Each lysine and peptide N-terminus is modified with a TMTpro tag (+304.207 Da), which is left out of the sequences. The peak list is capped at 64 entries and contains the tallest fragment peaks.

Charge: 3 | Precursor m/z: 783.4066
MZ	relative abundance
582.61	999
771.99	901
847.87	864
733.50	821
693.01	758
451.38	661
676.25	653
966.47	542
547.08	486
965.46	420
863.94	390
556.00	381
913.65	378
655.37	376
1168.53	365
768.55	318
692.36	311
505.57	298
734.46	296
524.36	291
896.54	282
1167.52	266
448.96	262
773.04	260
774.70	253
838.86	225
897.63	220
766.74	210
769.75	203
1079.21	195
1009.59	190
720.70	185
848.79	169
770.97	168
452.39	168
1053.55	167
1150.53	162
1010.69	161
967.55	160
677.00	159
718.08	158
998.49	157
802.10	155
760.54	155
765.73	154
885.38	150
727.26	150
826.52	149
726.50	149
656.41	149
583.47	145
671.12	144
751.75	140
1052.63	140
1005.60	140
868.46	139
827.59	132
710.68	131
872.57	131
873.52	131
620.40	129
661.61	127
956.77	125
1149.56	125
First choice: DSIIYLTADSPNVMTTFR 0.99
Mods: only the fixed ones; Elemental formula: C98[13C]7H167N23[15N]2O33S; Calculated monoisotopic mass: 2347.2054 Da; Precursor error: -3.2 ppm; Explained intensity: 26%; Bonds covered: 10 of 17; Protein match: tRNA methyltransferase 10 homolog C (TRMT10C, Q7L0Y3); Residues: 285-302; Measured neutral mass: 2347.198 Da; Stretches of unproven order: D1-I3, T7-A8, N12-V13, T15-R18
Fragment ions:
524.36 → y4
620.40 → b3
655.37 → y5
656.41 → y5 isotope
692.36 → b10++
733.50 → b4
734.46 → b4 isotope
847.87 → b13++
868.46 → y7
896.54 → b5
965.46 → y8
1009.59 → b6
1052.63 → y9
1167.52 → y10

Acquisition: Taxonomy: Homo sapiens. The sample: strain: HEK293T; material: cultured cells; extract: AHA-labelled newly synthesized proteins, streptavidin enrichment. Proteolytic enzyme: trypsin. Tandem mass spectra were obtained on Orbitrap Fusion Lumos by means of CID fragmentation. Low-resolution MS/MS; allow 0.5 m/z on fragment masses.